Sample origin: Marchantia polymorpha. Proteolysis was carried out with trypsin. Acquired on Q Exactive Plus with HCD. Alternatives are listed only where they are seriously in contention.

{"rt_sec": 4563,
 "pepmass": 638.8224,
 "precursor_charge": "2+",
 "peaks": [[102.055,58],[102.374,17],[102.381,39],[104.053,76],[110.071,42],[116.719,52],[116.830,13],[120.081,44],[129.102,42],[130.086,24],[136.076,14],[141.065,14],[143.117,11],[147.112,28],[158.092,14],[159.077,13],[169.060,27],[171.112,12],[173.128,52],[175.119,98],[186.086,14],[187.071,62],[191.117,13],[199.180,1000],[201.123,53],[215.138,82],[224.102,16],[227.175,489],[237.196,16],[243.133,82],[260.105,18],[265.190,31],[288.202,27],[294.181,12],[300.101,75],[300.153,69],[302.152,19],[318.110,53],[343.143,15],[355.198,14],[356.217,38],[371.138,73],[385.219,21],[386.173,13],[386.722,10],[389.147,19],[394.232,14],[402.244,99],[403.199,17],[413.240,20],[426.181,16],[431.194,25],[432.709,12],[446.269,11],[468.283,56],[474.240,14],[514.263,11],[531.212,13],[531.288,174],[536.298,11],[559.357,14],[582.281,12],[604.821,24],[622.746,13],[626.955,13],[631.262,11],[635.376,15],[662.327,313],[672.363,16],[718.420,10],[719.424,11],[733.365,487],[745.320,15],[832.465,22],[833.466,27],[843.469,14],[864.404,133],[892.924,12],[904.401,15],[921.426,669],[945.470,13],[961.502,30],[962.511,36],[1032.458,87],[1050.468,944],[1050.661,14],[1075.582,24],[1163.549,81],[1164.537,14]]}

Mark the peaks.
175.119 → y1
288.202 → y2
402.244 → y3
531.288 → y4
662.327 → y5
733.365 → y6
864.404 → y7
432.709 → y7(2+)
921.426 → y8
1050.468 → y9
1163.549 → y10
582.281 → y10(2+)
227.175 → b2
356.217 → b3
413.240 → b4
158.092 → y1-NH3
385.219 → y3-NH3
514.263 → y4-NH3
904.401 → y8-NH3
1032.458 → y9-H2O
199.180 → a2
159.077 → internal-EG-CO
169.060 → internal-EG-H2O
187.071 → internal-EG
215.138 → internal-LE-CO
243.133 → internal-LE
260.105 → internal-GMA
300.101 → internal-EGM-H2O
300.153 → internal-LEG
318.110 → internal-EGM
389.147 → internal-EGMA
431.194 → internal-LEGM
102.055 → Imm-E
104.053 → Imm-M

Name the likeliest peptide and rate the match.
LLEGMAMENLR (prob. 0.99)

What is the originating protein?
N-acyl-aliphatic-L-amino acid amidohydrolase (AXG93_2175s1230, A0A176W631), residues 247 to 257.

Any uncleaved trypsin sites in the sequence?
No missed sites.

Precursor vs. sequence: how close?
m/z calculated: 638.8230. Resulting error: -1.0 ppm.

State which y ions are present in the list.
y1, y2, y3, y4, y5, y6, y7, y8, y9 and y10.